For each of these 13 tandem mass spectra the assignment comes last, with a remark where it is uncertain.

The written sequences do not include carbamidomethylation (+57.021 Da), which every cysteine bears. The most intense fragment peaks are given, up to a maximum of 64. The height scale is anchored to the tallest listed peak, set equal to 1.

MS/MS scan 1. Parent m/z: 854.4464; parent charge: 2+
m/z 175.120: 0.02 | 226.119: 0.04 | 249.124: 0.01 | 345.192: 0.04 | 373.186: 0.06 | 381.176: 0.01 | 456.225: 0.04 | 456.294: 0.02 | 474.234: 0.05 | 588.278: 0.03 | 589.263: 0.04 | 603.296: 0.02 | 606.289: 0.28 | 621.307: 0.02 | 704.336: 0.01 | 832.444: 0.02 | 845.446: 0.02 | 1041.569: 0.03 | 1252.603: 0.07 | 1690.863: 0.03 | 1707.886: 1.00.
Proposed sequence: VLSRPNSSSLPTMYR, 60%
Assignments:
m/z 175.120: 0.02 <y1> | 226.119: 0.04 <?> | 249.124: 0.01 <?> | 345.192: 0.04 <?> | 373.186: 0.06 <?> | 381.176: 0.01 <?> | 456.225: 0.04 <b9-NH3²⁺> | 456.294: 0.02 <b4> | 474.234: 0.05 <?> | 588.278: 0.03 <?> | 589.263: 0.04 <?> | 603.296: 0.02 <?> | 606.289: 0.28 <?> | 621.307: 0.02 <?> | 704.336: 0.01 <?> | 832.444: 0.02 <?> | 845.446: 0.02 <p-H2O²⁺> | 1041.569: 0.03 <b10> | 1252.603: 0.07 <y11> | 1690.863: 0.03 <?> | 1707.886: 1.00 <p>.

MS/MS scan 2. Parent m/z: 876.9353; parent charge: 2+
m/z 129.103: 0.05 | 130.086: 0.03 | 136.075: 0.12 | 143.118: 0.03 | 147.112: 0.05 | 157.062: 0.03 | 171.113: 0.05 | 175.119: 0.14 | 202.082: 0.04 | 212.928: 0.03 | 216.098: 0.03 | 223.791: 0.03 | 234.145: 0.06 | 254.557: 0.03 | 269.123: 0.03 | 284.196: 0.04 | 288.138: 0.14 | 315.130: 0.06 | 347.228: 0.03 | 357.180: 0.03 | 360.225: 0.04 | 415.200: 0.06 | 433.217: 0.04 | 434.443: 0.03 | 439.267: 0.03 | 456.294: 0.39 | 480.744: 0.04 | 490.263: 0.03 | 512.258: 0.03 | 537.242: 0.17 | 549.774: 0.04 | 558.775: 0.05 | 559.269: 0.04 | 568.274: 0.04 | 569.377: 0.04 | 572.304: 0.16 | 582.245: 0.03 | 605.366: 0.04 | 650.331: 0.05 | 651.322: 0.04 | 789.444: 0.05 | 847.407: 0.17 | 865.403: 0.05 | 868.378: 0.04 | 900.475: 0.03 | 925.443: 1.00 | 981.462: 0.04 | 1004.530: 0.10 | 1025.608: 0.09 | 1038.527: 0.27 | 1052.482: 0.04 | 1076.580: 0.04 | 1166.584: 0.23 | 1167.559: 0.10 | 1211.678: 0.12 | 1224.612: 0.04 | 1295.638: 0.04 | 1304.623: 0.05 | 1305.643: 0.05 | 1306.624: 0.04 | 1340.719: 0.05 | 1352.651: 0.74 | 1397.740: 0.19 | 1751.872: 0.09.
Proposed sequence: VGMIGEQIPFVEYDR, 99%
Formula: C79H121N19O24S
Monoisotopic mass: 1751.8553 Da
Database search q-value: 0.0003
Assignments:
m/z 129.103: 0.05 <a2> | 130.086: 0.03 <?> | 136.075: 0.12 <imm Y> | 143.118: 0.03 <int. IG-CO> | 147.112: 0.05 <?> | 157.062: 0.03 <?> | 171.113: 0.05 <int. IG> | 175.119: 0.14 <y1> | 202.082: 0.04 <?> | 212.928: 0.03 <?> | 216.098: 0.03 <?> | 223.791: 0.03 <?> | 234.145: 0.06 <?> | 254.557: 0.03 <?> | 269.123: 0.03 <?> | 284.196: 0.04 <?> | 288.138: 0.14 <b3> | 315.130: 0.06 <int. GEQ> | 347.228: 0.03 <?> | 357.180: 0.03 <?> | 360.225: 0.04 <?> | 415.200: 0.06 <?> | 433.217: 0.04 <?> | 434.443: 0.03 <?> | 439.267: 0.03 <?> | 456.294: 0.39 <?> | 480.744: 0.04 <?> | 490.263: 0.03 <?> | 512.258: 0.03 <?> | 537.242: 0.17 <?> | 549.774: 0.04 <?> | 558.775: 0.05 <?> | 559.269: 0.04 <?> | 568.274: 0.04 <?> | 569.377: 0.04 <?> | 572.304: 0.16 <?> | 582.245: 0.03 <?> | 605.366: 0.04 <?> | 650.331: 0.05 <?> | 651.322: 0.04 <?> | 789.444: 0.05 <?> | 847.407: 0.17 <?> | 865.403: 0.05 <?> | 868.378: 0.04 <?> | 900.475: 0.03 <?> | 925.443: 1.00 <y7> | 981.462: 0.04 <?> | 1004.530: 0.10 <?> | 1025.608: 0.09 <?> | 1038.527: 0.27 <y8> | 1052.482: 0.04 <?> | 1076.580: 0.04 <?> | 1166.584: 0.23 <y9> | 1167.559: 0.10 <?> | 1211.678: 0.12 <?> | 1224.612: 0.04 <?> | 1295.638: 0.04 <y10> | 1304.623: 0.05 <?> | 1305.643: 0.05 <?> | 1306.624: 0.04 <?> | 1340.719: 0.05 <?> | 1352.651: 0.74 <y11> | 1397.740: 0.19 <?> | 1751.872: 0.09 <?>.

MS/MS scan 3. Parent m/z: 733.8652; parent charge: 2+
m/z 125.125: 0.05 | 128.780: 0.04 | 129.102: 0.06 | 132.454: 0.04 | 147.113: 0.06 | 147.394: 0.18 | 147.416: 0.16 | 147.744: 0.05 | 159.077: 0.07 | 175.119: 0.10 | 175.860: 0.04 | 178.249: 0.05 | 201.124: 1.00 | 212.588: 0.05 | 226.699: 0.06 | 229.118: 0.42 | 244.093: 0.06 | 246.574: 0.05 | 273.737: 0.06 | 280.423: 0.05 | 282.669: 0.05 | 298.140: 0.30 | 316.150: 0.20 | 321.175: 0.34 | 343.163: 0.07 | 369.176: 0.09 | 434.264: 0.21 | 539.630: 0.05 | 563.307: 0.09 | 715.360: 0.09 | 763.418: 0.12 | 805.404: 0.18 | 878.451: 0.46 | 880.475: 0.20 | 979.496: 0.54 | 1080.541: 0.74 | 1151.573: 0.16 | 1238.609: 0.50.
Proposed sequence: DLSATTDSLEISSK, 99%
Formula: C60H103N15O27
Monoisotopic mass: 1465.7148 Da
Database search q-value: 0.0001
Assignments:
m/z 125.125: 0.05 <?> | 128.780: 0.04 <?> | 129.102: 0.06 <y1-H2O> | 132.454: 0.04 <?> | 147.113: 0.06 <y1> | 147.394: 0.18 <?> | 147.416: 0.16 <?> | 147.744: 0.05 <?> | 159.077: 0.07 <int. SA> | 175.119: 0.10 <?> | 175.860: 0.04 <?> | 178.249: 0.05 <?> | 201.124: 1.00 <a2> | 212.588: 0.05 <?> | 226.699: 0.06 <?> | 229.118: 0.42 <b2> | 244.093: 0.06 <?> | 246.574: 0.05 <?> | 273.737: 0.06 <?> | 280.423: 0.05 <?> | 282.669: 0.05 <?> | 298.140: 0.30 <b3-H2O> | 316.150: 0.20 <b3> | 321.175: 0.34 <y3> | 343.163: 0.07 <?> | 369.176: 0.09 <b4-H2O> | 434.264: 0.21 <y4> | 539.630: 0.05 <?> | 563.307: 0.09 <y5> | 715.360: 0.09 <?> | 763.418: 0.12 <y7> | 805.404: 0.18 <?> | 878.451: 0.46 <y8> | 880.475: 0.20 <?> | 979.496: 0.54 <y9> | 1080.541: 0.74 <y10> | 1151.573: 0.16 <y11> | 1238.609: 0.50 <y12>.

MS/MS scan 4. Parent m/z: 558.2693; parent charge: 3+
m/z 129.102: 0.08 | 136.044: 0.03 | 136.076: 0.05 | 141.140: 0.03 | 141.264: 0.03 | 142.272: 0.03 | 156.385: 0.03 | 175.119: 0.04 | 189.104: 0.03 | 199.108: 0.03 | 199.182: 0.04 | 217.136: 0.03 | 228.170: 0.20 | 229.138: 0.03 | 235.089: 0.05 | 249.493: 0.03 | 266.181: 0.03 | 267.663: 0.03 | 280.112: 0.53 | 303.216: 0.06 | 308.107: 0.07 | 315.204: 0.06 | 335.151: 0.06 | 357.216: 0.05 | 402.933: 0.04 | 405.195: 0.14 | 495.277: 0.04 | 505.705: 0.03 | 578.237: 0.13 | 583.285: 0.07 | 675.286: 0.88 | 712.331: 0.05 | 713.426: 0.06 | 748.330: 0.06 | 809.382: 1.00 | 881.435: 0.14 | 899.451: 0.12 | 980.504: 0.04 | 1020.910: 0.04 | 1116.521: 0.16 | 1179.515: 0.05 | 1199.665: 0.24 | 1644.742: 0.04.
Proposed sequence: MLIHPYGSVPNECR, 90%
Formula: C72H113N21O21S2
Monoisotopic mass: 1671.7861 Da
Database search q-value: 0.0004
Assignments:
m/z 129.102: 0.08 <?> | 136.044: 0.03 <?> | 136.076: 0.05 <imm Y> | 141.140: 0.03 <?> | 141.264: 0.03 <?> | 142.272: 0.03 <?> | 156.385: 0.03 <?> | 175.119: 0.04 <y1> | 189.104: 0.03 <?> | 199.108: 0.03 <?> | 199.182: 0.04 <?> | 217.136: 0.03 <a2> | 228.170: 0.20 <?> | 229.138: 0.03 <?> | 235.089: 0.05 <?> | 249.493: 0.03 <?> | 266.181: 0.03 <?> | 267.663: 0.03 <?> | 280.112: 0.53 <?> | 303.216: 0.06 <?> | 308.107: 0.07 <?> | 315.204: 0.06 <?> | 335.151: 0.06 <y2> | 357.216: 0.05 <?> | 402.933: 0.04 <?> | 405.195: 0.14 <?> | 495.277: 0.04 <b4> | 505.705: 0.03 <?> | 578.237: 0.13 <y4> | 583.285: 0.07 <?> | 675.286: 0.88 <y5> | 712.331: 0.05 <?> | 713.426: 0.06 <?> | 748.330: 0.06 <?> | 809.382: 1.00 <?> | 881.435: 0.14 <b8-H2O> | 899.451: 0.12 <b8> | 980.504: 0.04 <b9-H2O> | 1020.910: 0.04 <?> | 1116.521: 0.16 <?> | 1179.515: 0.05 <?> | 1199.665: 0.24 <?> | 1644.742: 0.04 <?>.

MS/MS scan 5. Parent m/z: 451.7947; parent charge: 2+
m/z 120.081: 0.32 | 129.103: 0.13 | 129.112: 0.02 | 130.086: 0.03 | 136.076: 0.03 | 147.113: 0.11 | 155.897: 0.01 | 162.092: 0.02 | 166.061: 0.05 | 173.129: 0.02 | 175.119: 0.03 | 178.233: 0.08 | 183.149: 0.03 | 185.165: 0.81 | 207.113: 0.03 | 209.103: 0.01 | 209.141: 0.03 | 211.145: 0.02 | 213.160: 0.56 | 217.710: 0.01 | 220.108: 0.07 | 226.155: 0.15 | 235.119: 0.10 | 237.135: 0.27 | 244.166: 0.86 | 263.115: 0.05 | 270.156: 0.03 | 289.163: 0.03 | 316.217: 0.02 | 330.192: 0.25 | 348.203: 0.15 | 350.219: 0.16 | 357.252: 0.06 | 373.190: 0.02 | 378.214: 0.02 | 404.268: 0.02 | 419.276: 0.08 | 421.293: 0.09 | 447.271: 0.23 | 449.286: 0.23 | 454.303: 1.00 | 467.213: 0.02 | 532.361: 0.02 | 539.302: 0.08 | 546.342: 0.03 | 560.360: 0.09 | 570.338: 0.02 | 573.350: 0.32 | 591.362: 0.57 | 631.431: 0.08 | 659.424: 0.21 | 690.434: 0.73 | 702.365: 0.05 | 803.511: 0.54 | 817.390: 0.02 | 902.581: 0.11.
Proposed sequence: VLVHPLPK, 99%
Formula: C44H75N11O9
Monoisotopic mass: 901.5749 Da
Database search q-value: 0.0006
Assignments:
m/z 120.081: 0.32 <?> | 129.103: 0.13 <y1-H2O> | 129.112: 0.02 <?> | 130.086: 0.03 <y1-NH3> | 136.076: 0.03 <?> | 147.113: 0.11 <y1> | 155.897: 0.01 <?> | 162.092: 0.02 <?> | 166.061: 0.05 <?> | 173.129: 0.02 <?> | 175.119: 0.03 <?> | 178.233: 0.08 <?> | 183.149: 0.03 <int. PL-CO> | 185.165: 0.81 <a2> | 207.113: 0.03 <?> | 209.103: 0.01 <?> | 209.141: 0.03 <int. VH-CO> | 211.145: 0.02 <int. PL> | 213.160: 0.56 <b2> | 217.710: 0.01 <?> | 220.108: 0.07 <?> | 226.155: 0.15 <y2-H2O> | 235.119: 0.10 <int. HP> | 237.135: 0.27 <int. VH> | 244.166: 0.86 <y2> | 263.115: 0.05 <?> | 270.156: 0.03 <?> | 289.163: 0.03 <?> | 316.217: 0.02 <?> | 330.192: 0.25 <?> | 348.203: 0.15 <int. HPL> | 350.219: 0.16 <int. LVH> | 357.252: 0.06 <y3> | 373.190: 0.02 <?> | 378.214: 0.02 <?> | 404.268: 0.02 <?> | 419.276: 0.08 <?> | 421.293: 0.09 <a4> | 447.271: 0.23 <int. LVHP> | 449.286: 0.23 <b4> | 454.303: 1.00 <y4> | 467.213: 0.02 <?> | 532.361: 0.02 <?> | 539.302: 0.08 <?> | 546.342: 0.03 <b5> | 560.360: 0.09 <?> | 570.338: 0.02 <?> | 573.350: 0.32 <?> | 591.362: 0.57 <y5> | 631.431: 0.08 <a6> | 659.424: 0.21 <b6> | 690.434: 0.73 <y6> | 702.365: 0.05 <?> | 803.511: 0.54 <y7> | 817.390: 0.02 <?> | 902.581: 0.11 <p>.

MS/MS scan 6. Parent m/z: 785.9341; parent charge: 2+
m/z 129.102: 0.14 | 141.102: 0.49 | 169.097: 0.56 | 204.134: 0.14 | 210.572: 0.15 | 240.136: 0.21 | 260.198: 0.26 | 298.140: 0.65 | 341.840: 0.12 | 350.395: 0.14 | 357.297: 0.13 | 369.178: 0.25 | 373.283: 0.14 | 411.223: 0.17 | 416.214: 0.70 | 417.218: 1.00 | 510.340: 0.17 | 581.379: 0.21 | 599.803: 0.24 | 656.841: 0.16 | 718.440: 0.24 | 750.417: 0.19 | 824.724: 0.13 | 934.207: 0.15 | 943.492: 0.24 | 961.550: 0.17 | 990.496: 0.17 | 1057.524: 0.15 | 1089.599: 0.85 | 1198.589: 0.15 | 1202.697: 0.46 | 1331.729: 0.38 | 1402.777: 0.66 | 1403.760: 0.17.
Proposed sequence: APAELEELHAHLLK, 99%
Formula: C71H115N19O21
Monoisotopic mass: 1569.8515 Da
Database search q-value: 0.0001
Assignments:
m/z 129.102: 0.14 <y1-H2O> | 141.102: 0.49 <a2> | 169.097: 0.56 <b2> | 204.134: 0.14 <?> | 210.572: 0.15 <?> | 240.136: 0.21 <b3> | 260.198: 0.26 <y2> | 298.140: 0.65 <int. PAE> | 341.840: 0.12 <?> | 350.395: 0.14 <?> | 357.297: 0.13 <?> | 369.178: 0.25 <b4> | 373.283: 0.14 <y3> | 411.223: 0.17 <int. PAEL> | 416.214: 0.70 <?> | 417.218: 1.00 <?> | 510.340: 0.17 <y4> | 581.379: 0.21 <y5> | 599.803: 0.24 <b11²⁺> | 656.841: 0.16 <?> | 718.440: 0.24 <y6> | 750.417: 0.19 <y13²⁺> | 824.724: 0.13 <?> | 934.207: 0.15 <?> | 943.492: 0.24 <?> | 961.550: 0.17 <?> | 990.496: 0.17 <b9> | 1057.524: 0.15 <?> | 1089.599: 0.85 <y9> | 1198.589: 0.15 <b11> | 1202.697: 0.46 <y10> | 1331.729: 0.38 <y11> | 1402.777: 0.66 <y12> | 1403.760: 0.17 <?>.

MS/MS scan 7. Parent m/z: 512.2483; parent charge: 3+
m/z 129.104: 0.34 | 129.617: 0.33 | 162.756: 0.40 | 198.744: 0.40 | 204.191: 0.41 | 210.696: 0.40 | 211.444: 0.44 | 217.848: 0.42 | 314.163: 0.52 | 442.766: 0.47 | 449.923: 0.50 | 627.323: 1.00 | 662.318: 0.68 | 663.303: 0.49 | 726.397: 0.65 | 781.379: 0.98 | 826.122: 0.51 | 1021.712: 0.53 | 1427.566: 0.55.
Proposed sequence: LRNQDVM[Oxidation]DSDVAR, 90%
Formula: C60H103N21O24S
Monoisotopic mass: 1533.7206 Da
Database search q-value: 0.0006
Assignments:
m/z 129.104: 0.34 <?> | 129.617: 0.33 <?> | 162.756: 0.40 <?> | 198.744: 0.40 <?> | 204.191: 0.41 <?> | 210.696: 0.40 <?> | 211.444: 0.44 <?> | 217.848: 0.42 <?> | 314.163: 0.52 <b5²⁺> | 442.766: 0.47 <?> | 449.923: 0.50 <?> | 627.323: 1.00 <b5> | 662.318: 0.68 <y6> | 663.303: 0.49 <?> | 726.397: 0.65 <b6> | 781.379: 0.98 <?> | 826.122: 0.51 <?> | 1021.712: 0.53 <?> | 1427.566: 0.55 <?>.

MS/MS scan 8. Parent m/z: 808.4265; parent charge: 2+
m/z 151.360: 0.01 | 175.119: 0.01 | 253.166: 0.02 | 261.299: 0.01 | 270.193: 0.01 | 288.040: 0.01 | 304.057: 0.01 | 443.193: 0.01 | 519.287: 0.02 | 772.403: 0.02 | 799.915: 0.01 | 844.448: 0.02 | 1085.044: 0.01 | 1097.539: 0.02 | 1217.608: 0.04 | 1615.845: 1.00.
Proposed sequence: IREPFEPVEGISSR, 90%
Formula: C71H114N20O23
Monoisotopic mass: 1614.8366 Da
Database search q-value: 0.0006
Assignments:
m/z 151.360: 0.01 <?> | 175.119: 0.01 <y1> | 253.166: 0.02 <b2-NH3> | 261.299: 0.01 <?> | 270.193: 0.01 <b2> | 288.040: 0.01 <?> | 304.057: 0.01 <?> | 443.193: 0.01 <?> | 519.287: 0.02 <y5> | 772.403: 0.02 <b6> | 799.915: 0.01 <p-NH3²⁺> | 844.448: 0.02 <y8> | 1085.044: 0.01 <?> | 1097.539: 0.02 <?> | 1217.608: 0.04 <y11> | 1615.845: 1.00 <p>.

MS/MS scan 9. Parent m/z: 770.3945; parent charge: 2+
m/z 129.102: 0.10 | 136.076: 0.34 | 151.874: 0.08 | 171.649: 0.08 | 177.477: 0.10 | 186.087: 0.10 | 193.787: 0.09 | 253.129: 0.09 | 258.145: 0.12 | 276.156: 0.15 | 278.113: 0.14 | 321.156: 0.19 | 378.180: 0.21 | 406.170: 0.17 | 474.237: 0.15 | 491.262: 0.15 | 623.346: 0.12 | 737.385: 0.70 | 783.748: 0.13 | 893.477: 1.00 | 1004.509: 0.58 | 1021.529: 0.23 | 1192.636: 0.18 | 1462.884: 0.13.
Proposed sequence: AGGYGIQGVGGTFVEK, 90%
Formula: C69H106N18O22
Monoisotopic mass: 1538.7729 Da
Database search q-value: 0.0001
Assignments:
m/z 129.102: 0.10 <y1-H2O> | 136.076: 0.34 <imm Y> | 151.874: 0.08 <?> | 171.649: 0.08 <?> | 177.477: 0.10 <?> | 186.087: 0.10 <b3> | 193.787: 0.09 <?> | 253.129: 0.09 <?> | 258.145: 0.12 <y2-H2O> | 276.156: 0.15 <y2> | 278.113: 0.14 <int. GGY> | 321.156: 0.19 <?> | 378.180: 0.21 <a5> | 406.170: 0.17 <b5> | 474.237: 0.15 <?> | 491.262: 0.15 <?> | 623.346: 0.12 <y5> | 737.385: 0.70 <y7> | 783.748: 0.13 <?> | 893.477: 1.00 <y9> | 1004.509: 0.58 <y10-NH3> | 1021.529: 0.23 <y10> | 1192.636: 0.18 <?> | 1462.884: 0.13 <?>.

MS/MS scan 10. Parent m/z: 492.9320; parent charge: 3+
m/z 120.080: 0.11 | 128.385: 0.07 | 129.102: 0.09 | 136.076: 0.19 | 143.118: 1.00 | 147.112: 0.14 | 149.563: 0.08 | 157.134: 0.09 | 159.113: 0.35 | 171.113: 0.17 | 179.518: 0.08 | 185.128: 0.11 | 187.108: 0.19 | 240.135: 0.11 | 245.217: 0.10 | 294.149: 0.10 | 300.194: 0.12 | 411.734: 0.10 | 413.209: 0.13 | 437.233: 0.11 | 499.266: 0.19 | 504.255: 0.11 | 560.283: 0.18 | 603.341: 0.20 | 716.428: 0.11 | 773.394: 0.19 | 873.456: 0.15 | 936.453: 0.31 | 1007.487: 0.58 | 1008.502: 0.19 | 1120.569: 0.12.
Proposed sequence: GLSVIAYNVFHEK, 99%
Formula: C69H105N17O19
Monoisotopic mass: 1475.7773 Da
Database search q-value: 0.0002
Assignments:
m/z 120.080: 0.11 <imm F> | 128.385: 0.07 <?> | 129.102: 0.09 <y1-H2O> | 136.076: 0.19 <imm Y> | 143.118: 1.00 <a2> | 147.112: 0.14 <y1> | 149.563: 0.08 <?> | 157.134: 0.09 <int. IA-CO> | 159.113: 0.35 <int. SV-CO> | 171.113: 0.17 <b2> | 179.518: 0.08 <?> | 185.128: 0.11 <int. IA> | 187.108: 0.19 <int. SV> | 240.135: 0.11 <b3-H2O> | 245.217: 0.10 <?> | 294.149: 0.10 <?> | 300.194: 0.12 <?> | 411.734: 0.10 <?> | 413.209: 0.13 <y3> | 437.233: 0.11 <?> | 499.266: 0.19 <?> | 504.255: 0.11 <y8²⁺> | 560.283: 0.18 <y4> | 603.341: 0.20 <?> | 716.428: 0.11 <?> | 773.394: 0.19 <y6> | 873.456: 0.15 <?> | 936.453: 0.31 <y7> | 1007.487: 0.58 <y8> | 1008.502: 0.19 <?> | 1120.569: 0.12 <y9>.

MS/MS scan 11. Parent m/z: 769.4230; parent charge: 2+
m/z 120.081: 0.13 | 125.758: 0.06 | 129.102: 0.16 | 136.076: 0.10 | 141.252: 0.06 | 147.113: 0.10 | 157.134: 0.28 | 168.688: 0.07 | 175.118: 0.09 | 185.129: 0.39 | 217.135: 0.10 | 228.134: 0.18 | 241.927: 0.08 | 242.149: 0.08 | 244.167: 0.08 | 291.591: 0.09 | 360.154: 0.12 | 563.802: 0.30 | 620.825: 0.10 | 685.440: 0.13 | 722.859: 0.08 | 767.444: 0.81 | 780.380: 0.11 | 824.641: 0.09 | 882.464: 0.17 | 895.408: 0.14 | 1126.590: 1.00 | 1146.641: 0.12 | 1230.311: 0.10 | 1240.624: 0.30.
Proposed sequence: ALINPFDPSHVTVK, 90%
Formula: C71H112N18O20
Monoisotopic mass: 1536.8300 Da
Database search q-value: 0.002
Assignments:
m/z 120.081: 0.13 <imm F> | 125.758: 0.06 <?> | 129.102: 0.16 <y1-H2O> | 136.076: 0.10 <?> | 141.252: 0.06 <?> | 147.113: 0.10 <y1> | 157.134: 0.28 <a2> | 168.688: 0.07 <?> | 175.118: 0.09 <?> | 185.129: 0.39 <b2> | 217.135: 0.10 <?> | 228.134: 0.18 <int. IN> | 241.927: 0.08 <?> | 242.149: 0.08 <?> | 244.167: 0.08 <?> | 291.591: 0.09 <?> | 360.154: 0.12 <int. PFD> | 563.802: 0.30 <y10²⁺> | 620.825: 0.10 <y11²⁺> | 685.440: 0.13 <?> | 722.859: 0.08 <?> | 767.444: 0.81 <y7> | 780.380: 0.11 <?> | 824.641: 0.09 <?> | 882.464: 0.17 <y8> | 895.408: 0.14 <?> | 1126.590: 1.00 <y10> | 1146.641: 0.12 <?> | 1230.311: 0.10 <?> | 1240.624: 0.30 <y11>.

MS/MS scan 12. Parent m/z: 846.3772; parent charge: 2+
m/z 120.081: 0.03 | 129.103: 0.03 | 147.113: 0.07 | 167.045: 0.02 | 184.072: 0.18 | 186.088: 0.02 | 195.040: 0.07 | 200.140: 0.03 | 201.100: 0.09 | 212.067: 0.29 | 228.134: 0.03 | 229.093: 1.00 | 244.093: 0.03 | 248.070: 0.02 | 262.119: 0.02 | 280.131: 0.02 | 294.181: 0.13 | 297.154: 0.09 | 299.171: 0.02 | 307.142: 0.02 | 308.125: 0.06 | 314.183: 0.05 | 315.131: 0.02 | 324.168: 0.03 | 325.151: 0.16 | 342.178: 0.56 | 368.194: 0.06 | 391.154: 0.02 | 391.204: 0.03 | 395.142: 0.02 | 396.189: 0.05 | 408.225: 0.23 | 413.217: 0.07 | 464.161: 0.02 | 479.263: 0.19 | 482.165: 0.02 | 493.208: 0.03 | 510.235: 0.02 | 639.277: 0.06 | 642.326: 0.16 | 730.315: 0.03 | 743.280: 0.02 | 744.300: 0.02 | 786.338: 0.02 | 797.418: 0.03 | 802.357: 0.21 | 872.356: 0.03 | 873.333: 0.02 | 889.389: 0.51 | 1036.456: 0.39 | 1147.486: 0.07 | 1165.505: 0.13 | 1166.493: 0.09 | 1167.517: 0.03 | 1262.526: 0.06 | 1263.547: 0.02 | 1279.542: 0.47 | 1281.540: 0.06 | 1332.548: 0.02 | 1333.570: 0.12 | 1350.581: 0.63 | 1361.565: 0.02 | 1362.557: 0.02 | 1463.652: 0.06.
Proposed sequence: NNLANEFSCYANFK, 99%
Formula: C74H106N20O24S
Monoisotopic mass: 1690.7410 Da
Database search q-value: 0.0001
Assignments:
m/z 120.081: 0.03 <imm F> | 129.103: 0.03 <y1-H2O> | 147.113: 0.07 <y1> | 167.045: 0.02 <?> | 184.072: 0.18 <?> | 186.088: 0.02 <int. AN> | 195.040: 0.07 <?> | 200.140: 0.03 <int. NL-CO> | 201.100: 0.09 <a2> | 212.067: 0.29 <b2-NH3> | 228.134: 0.03 <int. NL> | 229.093: 1.00 <b2> | 244.093: 0.03 <int. NE> | 248.070: 0.02 <int. SC> | 262.119: 0.02 <int. NF> | 280.131: 0.02 <?> | 294.181: 0.13 <y2> | 297.154: 0.09 <?> | 299.171: 0.02 <int. NLA> | 307.142: 0.02 <?> | 308.125: 0.06 <?> | 314.183: 0.05 <a3> | 315.131: 0.02 <int. ANE> | 324.168: 0.03 <b3-H2O> | 325.151: 0.16 <b3-NH3> | 342.178: 0.56 <b3> | 368.194: 0.06 <?> | 391.154: 0.02 <?> | 391.204: 0.03 <?> | 395.142: 0.02 <int. FSC> | 396.189: 0.05 <b4-NH3> | 408.225: 0.23 <y3> | 413.217: 0.07 <b4> | 464.161: 0.02 <?> | 479.263: 0.19 <y4> | 482.165: 0.02 <?> | 493.208: 0.03 <?> | 510.235: 0.02 <b5-NH3> | 639.277: 0.06 <b6-NH3> | 642.326: 0.16 <y5> | 730.315: 0.03 <?> | 743.280: 0.02 <?> | 744.300: 0.02 <?> | 786.338: 0.02 <b7-NH3> | 797.418: 0.03 <?> | 802.357: 0.21 <y6> | 872.356: 0.03 <y7-NH3> | 873.333: 0.02 <?> | 889.389: 0.51 <y7> | 1036.456: 0.39 <y8> | 1147.486: 0.07 <y9-H2O> | 1165.505: 0.13 <y9> | 1166.493: 0.09 <?> | 1167.517: 0.03 <?> | 1262.526: 0.06 <y10-NH3> | 1263.547: 0.02 <?> | 1279.542: 0.47 <y10> | 1281.540: 0.06 <?> | 1332.548: 0.02 <?> | 1333.570: 0.12 <?> | 1350.581: 0.63 <y11> | 1361.565: 0.02 <?> | 1362.557: 0.02 <?> | 1463.652: 0.06 <?>.

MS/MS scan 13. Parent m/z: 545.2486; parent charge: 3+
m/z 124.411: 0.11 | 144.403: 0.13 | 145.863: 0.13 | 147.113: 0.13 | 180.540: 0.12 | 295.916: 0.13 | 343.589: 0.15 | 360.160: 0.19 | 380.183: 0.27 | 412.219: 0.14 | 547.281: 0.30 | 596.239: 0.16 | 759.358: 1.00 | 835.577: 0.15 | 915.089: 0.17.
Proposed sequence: MEVLSDAEPDWWR, 90%
Formula: C73H104N18O23S
Monoisotopic mass: 1632.7242 Da
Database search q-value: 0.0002
Assignments:
m/z 124.411: 0.11 <?> | 144.403: 0.13 <?> | 145.863: 0.13 <?> | 147.113: 0.13 <?> | 180.540: 0.12 <?> | 295.916: 0.13 <?> | 343.589: 0.15 <?> | 360.160: 0.19 <b3> | 380.183: 0.27 <y5²⁺> | 412.219: 0.14 <?> | 547.281: 0.30 <y3> | 596.239: 0.16 <?> | 759.358: 1.00 <y5> | 835.577: 0.15 <?> | 915.089: 0.17 <?>.

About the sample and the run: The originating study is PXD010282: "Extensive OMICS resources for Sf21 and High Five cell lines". Organisms in this study: Spodoptera frugiperda and Trichoplusia ni. Protease for the digest: trypsin. Fragments with a clear isotope pattern were recalculated as singly charged ions.